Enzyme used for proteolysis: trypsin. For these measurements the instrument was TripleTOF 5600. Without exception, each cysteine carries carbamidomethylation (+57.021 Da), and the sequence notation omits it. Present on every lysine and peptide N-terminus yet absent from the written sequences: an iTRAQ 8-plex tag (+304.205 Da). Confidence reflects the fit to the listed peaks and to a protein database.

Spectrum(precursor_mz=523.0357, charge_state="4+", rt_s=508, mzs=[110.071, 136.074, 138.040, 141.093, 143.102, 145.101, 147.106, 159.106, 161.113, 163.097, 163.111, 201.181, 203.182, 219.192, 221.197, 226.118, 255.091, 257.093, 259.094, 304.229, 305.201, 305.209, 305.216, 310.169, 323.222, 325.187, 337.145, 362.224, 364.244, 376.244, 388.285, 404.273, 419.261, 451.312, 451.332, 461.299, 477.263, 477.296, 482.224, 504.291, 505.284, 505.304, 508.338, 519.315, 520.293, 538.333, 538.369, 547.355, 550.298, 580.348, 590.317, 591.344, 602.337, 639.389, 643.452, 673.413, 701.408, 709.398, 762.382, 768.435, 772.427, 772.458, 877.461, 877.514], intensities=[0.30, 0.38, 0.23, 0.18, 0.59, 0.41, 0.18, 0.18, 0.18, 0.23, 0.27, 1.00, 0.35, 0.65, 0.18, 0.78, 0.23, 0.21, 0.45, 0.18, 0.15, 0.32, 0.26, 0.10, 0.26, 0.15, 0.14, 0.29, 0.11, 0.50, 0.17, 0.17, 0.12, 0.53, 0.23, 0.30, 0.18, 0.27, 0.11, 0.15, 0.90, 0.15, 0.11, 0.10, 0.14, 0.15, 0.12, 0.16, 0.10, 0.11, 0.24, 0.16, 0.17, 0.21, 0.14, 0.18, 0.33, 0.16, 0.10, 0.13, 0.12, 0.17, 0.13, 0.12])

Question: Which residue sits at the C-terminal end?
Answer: Lysine [K].

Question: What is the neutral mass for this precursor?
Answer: First m/z − 1.00728, then × 4: 2088.114 Da.

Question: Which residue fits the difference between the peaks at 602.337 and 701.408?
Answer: Observed 99.071, residue mass 99.068, matched to valine (V).

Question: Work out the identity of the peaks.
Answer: y1+ +K (451.312) | y2+ +S (538.333) | y3+ +T (639.389) | y4+ +E (768.435) | b1+ +A (376.244) | b2+ +E (505.284) | b3+ +P (602.337) | b4+ +V (701.408) | b5+ +A (772.427) | a2+ (477.296) | a4+ (673.413) | whole tag (305.209)

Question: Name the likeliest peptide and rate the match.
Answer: AEPVAPQPQVETSK (almost certain, 99%)

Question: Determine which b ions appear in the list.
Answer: b1, b2, b3, b4 and b5.

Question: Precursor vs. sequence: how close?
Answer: Since the calculated m/z is 523.0492, the error works out to -25.8 ppm.

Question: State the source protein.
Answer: Arf-GAP domain-containing protein (Ahy_B08g092826, A0A444Y4L8), residues 214 to 227 (other genes whose proteins hold it: 1).

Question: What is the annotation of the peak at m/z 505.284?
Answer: Peak m/z 505.284 -> b2+: the first 2 residues (AE), charge 1+.